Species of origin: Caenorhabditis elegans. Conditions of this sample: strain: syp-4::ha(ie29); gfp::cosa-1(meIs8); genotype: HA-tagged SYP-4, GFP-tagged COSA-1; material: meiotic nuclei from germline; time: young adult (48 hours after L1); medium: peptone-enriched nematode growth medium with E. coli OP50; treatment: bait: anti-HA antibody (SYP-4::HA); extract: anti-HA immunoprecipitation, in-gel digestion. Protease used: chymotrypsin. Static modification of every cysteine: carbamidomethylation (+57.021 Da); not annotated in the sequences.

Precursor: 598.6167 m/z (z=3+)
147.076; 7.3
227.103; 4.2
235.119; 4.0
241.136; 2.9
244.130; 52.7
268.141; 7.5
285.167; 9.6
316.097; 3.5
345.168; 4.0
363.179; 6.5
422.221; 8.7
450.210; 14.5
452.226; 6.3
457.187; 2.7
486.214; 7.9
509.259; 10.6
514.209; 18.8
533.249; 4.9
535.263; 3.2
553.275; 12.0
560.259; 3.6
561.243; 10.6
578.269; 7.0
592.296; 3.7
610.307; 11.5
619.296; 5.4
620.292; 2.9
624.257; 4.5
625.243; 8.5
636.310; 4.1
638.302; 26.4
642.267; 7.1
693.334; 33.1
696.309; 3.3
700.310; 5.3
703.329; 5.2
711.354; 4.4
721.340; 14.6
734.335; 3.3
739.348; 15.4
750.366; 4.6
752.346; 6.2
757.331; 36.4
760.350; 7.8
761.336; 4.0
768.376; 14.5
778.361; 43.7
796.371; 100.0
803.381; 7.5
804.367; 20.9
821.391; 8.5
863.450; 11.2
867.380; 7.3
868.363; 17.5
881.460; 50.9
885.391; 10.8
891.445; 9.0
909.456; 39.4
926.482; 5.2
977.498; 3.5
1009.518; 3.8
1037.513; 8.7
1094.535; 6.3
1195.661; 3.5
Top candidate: QRHSETGLQGM(ox)TAHPQ (0.98)
Modifications: oxidation on M11
Calculated mass: 1792.8275 Da
Precursor error: +0.4 ppm
Matched intensity: 75%
Bond coverage: 12 of 15
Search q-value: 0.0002
From protein: Complex I-B14.7 (nduf-11, Q17512)
Organism: Caenorhabditis elegans
Stretches of unproven order: Q1-R2, H3-S4, A13-H14
Fragment assignments: 147.076: y1, 244.130: y2, 452.226: y4, 553.275: y5, 700.310: y6, 757.331: y7, 885.391: y8, 285.167: b2, 509.259: b4, 638.302: b5, 739.348: b6, 796.371: b7, 909.456: b8, 1037.513: b9, 1094.535: b10, 227.103: y2-17, 363.179: y3-18, 535.263: y5-18, 636.310: y6-64, 693.334: y7-64, 821.391: y8-64, 867.380: y8-18, 868.363: y8-17, 268.141: b2-17, 620.292: b5-18, 721.340: b6-18, 778.361: b7-18, 891.445: b8-18, 610.307: a5, 711.354: a6, 768.376: a7, 881.460: a8, 1009.518: a9, 235.119: int. HP, 457.187: int. M(ox)TAH